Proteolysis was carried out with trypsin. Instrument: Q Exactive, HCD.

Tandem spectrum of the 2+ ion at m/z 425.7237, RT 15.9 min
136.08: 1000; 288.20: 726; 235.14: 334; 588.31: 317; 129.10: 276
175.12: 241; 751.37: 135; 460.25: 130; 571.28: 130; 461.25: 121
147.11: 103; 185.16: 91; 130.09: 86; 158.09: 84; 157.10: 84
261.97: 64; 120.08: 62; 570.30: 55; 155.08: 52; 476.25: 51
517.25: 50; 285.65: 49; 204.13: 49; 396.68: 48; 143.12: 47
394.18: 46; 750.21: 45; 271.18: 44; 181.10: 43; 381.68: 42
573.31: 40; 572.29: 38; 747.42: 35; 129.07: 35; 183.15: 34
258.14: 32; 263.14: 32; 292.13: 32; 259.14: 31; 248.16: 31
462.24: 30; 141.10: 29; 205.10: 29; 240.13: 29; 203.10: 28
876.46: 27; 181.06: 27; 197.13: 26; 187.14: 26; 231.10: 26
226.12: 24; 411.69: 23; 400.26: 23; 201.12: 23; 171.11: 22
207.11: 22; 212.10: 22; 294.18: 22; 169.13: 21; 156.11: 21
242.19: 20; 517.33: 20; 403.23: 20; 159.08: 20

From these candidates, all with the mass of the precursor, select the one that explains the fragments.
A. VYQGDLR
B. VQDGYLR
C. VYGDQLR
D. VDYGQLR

It is A, VYQGDLR. In terms of matched b and y ions, the counts are 7 for A, 3 for B, 5 for C and 3 for D.

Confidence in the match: very strong
Explained peaks:
136.08	Y immonium
158.09	y1-NH3
175.12	y1
235.14	a2
263.14	b2
271.18	y2-NH3
285.65	y5-H2O++
288.20	y2
292.13	internal YQ
403.23	y3
460.25	y4
570.30	y5-H2O
571.28	y5-NH3
588.31	y5
751.37	y6